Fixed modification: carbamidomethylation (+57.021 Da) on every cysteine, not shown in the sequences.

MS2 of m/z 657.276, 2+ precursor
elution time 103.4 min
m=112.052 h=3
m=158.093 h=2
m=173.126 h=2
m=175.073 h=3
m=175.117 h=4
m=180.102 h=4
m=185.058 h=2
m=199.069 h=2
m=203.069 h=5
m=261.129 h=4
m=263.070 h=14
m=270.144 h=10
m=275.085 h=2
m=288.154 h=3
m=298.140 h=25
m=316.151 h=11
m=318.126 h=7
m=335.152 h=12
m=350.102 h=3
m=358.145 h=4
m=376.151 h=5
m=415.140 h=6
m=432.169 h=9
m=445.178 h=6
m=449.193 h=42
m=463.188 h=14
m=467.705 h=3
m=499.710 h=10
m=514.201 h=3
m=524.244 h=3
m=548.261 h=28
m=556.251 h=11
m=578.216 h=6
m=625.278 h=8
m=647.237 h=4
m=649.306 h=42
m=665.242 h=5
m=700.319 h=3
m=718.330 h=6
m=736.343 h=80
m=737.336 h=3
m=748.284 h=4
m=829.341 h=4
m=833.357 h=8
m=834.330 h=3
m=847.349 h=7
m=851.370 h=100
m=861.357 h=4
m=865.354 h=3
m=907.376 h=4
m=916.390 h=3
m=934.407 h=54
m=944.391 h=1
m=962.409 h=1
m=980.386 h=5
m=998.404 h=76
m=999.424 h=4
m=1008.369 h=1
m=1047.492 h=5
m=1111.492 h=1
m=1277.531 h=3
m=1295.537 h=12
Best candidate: DSIM(ox)DSTVNCR, 99%
PTMs: oxidation on M4 | Cleavages seen: 9 of 10
Assignments: 158.093 y1-NH3 | 175.073 a2 | 175.117 y1 | 185.058 b2-H2O | 203.069 b2 | 261.129 internal IM(ox) | 263.070 internal M(ox)D | 288.154 a3 | 298.140 b3-H2O | 316.151 b3 | 318.126 y2-NH3 | 335.152 y2 | 350.102 internal M(ox)DS | 432.169 y3-NH3 | 445.178 b4-H2O | 449.193 y3 | 463.188 b4 | 467.705 y8-CH4SO²⁺ | 499.710 y8²⁺ | 548.261 y4 | 556.251 y9²⁺ | 578.216 b5 | 625.278 precursor-CH4SO²⁺ | 647.237 b6-H2O | 649.306 y5 | 665.242 b6 | 718.330 y6-H2O | 736.343 y6 | 748.284 b7-H2O | 833.357 y7-H2O | 834.330 y7-NH3 | 847.349 b8-H2O | 851.370 y7 | 865.354 b8 | 934.407 y8-CH4SO | 980.386 y8-H2O | 998.404 y8 | 1047.492 y9-CH4SO | 1111.492 y9

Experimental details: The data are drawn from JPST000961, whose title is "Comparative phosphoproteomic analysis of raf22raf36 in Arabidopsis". Sample organism: Arabidopsis thaliana. Enzyme used for proteolysis: trypsin. These spectra were measured on TripleTOF 5600.